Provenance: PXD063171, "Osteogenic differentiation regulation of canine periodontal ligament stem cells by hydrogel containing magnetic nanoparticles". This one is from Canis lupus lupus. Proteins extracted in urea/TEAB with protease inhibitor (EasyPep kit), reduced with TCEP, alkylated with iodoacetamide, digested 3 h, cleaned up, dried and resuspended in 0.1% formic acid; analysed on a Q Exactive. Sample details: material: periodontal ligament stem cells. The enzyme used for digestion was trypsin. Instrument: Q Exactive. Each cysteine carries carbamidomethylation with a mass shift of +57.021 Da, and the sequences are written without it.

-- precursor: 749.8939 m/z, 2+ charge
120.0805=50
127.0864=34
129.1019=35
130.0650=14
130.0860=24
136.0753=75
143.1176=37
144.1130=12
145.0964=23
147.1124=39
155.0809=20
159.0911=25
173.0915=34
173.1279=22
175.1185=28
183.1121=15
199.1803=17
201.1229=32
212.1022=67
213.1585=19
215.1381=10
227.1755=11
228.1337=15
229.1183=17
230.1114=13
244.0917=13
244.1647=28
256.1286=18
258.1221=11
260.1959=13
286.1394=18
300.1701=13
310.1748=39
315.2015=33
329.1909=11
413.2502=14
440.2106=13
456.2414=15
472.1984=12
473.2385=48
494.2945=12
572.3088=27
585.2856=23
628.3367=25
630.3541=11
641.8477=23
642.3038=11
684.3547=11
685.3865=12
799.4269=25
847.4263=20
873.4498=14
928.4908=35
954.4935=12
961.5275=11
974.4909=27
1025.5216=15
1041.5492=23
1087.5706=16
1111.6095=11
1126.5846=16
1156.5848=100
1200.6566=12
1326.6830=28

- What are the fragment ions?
  y1-H2O = 129.1019, y1-NH3 = 130.0860, Y immonium = 136.0753, a2 = 145.0964, y1 = 147.1124, b2-H2O = 155.0809, b2 = 173.0915, internal ID-CO = 201.1229, b3-H2O = 212.1022, internal IV = 213.1585, internal NI = 228.1337, internal ID = 229.1183, b3 = 230.1114, internal EN = 244.0917, internal GID = 286.1394, y2 = 310.1748, b5-H2O = 440.2106, internal ENIV = 456.2414, internal DLEN = 472.1984, y3 = 473.2385, y4 = 572.3088, y5 = 685.3865, y6 = 799.4269, y7 = 928.4908, y8 = 1041.5492, y9 = 1156.5848, y11 = 1326.6830

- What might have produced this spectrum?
  ATGIDLENIVYYK
Conf.: very high

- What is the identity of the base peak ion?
  The peak at m/z 1156.5848 belongs to y9, i.e. the last 9 residues (DLENIVYYK), charge 1+.